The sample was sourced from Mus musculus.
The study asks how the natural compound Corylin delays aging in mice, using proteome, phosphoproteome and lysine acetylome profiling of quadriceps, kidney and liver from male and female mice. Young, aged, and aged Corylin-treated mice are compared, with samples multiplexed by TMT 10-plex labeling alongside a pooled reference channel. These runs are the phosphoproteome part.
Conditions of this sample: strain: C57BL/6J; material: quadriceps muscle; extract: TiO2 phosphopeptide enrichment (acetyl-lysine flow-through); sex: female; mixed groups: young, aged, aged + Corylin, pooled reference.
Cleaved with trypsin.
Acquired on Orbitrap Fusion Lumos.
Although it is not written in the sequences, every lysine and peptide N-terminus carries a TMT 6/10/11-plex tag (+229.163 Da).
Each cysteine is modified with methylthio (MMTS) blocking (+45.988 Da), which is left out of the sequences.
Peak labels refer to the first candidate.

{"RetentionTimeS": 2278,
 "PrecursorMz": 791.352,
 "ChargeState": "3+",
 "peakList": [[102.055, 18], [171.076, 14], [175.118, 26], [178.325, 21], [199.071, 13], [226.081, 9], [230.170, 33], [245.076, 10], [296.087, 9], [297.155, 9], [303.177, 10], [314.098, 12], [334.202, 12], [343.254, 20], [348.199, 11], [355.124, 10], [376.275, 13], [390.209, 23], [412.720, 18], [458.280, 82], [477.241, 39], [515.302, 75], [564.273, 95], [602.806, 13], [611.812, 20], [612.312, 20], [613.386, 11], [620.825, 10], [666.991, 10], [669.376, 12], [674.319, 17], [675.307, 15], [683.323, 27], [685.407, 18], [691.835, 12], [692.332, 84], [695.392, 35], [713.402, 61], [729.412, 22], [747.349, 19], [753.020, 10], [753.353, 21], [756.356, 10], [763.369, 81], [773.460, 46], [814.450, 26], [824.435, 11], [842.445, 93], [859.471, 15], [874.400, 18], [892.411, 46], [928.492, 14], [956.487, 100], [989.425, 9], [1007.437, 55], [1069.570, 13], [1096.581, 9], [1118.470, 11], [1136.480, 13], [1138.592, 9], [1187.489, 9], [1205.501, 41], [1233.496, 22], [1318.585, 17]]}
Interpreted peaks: 102.055 = E immonium | 175.118 = y1 | 230.170 = whole tag | 245.076 = ED internal | 303.177 = y2 | 343.254 = b1 | 390.209 = y3 | 458.280 = b2 | 477.241 = y4 | 515.302 = b3 | 564.273 = y5 | 674.319 = y6-H2O | 675.307 = y6-NH3 | 685.407 = a5 | 692.332 = y6 | 695.392 = b5-H2O | 713.402 = b5 | 763.369 = y7 | 814.450 = a6 | 824.435 = b6-H2O | 842.445 = b6 | 874.400 = y8-H2O | 892.411 = y8 | 928.492 = a7 | 956.487 = b7 | 989.425 = y9-H2O | 1007.437 = y9 | 1069.570 = b8 | 1118.470 = y10-H2O | 1136.480 = y10 | 1138.592 = b9-H3PO4 | 1205.501 = y11-H3PO4 | 1318.585 = y12-H3PO4
Likeliest peptide: LDGPTENIS(+79.97)EDEAQSSSQR, almost certain
Modifications: phosphorylation on S9 | Molecular formula: C89[13C]4H152N26[15N]O43P | Explained intensity: 72% | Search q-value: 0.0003 | Source protein: La ribonucleoprotein 1B (Larp1b, F6U5V1) | Location: 258-276 | Taxon: Mus musculus